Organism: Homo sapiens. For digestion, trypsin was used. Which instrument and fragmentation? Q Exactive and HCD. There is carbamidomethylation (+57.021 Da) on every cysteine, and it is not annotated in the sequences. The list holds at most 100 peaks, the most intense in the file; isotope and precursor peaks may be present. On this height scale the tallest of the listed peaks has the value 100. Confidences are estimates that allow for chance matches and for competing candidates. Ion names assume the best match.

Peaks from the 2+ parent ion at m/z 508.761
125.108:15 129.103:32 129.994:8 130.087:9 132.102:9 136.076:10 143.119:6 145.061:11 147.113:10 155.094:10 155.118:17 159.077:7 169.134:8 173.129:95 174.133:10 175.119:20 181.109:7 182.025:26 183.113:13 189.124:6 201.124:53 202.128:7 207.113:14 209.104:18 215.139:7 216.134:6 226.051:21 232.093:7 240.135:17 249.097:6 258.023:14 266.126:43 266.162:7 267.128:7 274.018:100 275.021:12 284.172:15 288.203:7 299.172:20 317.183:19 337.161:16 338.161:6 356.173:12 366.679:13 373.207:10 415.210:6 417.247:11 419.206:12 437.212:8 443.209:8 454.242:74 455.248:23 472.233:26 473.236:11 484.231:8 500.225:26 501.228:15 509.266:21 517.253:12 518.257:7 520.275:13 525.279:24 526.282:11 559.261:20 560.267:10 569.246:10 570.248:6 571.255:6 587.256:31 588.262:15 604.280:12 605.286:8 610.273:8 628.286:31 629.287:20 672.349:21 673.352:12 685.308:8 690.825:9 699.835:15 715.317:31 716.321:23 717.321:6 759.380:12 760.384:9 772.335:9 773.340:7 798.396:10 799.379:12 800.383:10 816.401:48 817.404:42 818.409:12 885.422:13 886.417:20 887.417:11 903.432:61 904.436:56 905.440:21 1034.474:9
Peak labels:
132.102 y1 +L
189.124 y2 +G
317.183 y3 +Q
454.242 y4 +H
525.279 y5 +A
672.349 y6 +F
759.380 y7 +S
816.401 y8 +G
903.432 y9 +S
201.124 b2 +LS
885.422 b9
299.172 y3-H2O
437.212 y4-NH3
798.396 y8-H2O
799.379 y8-NH3
183.113 b2-H2O
240.135 b3-H2O
173.129 a2
232.093 int SGS
337.161 int AHQ
356.173 int FAH
484.231 int FAHQ
174.133 a2 isotope
202.128 b2 isotope
338.161 int AHQ isotope
455.248 y4 isotope
526.282 y5 isotope
673.352 y6 isotope
760.384 y7 isotope
800.383 y8-NH3 isotope
817.404 y8 isotope
818.409 y8 2nd isotope
904.436 y9 isotope
905.440 y9 2nd isotope
First choice: LSGSFAHQGL (almost certain, 99%)
Taxon: Homo sapiens
Precursor neutral mass: 1015.507 Da
Residues whose order the peaks leave open: none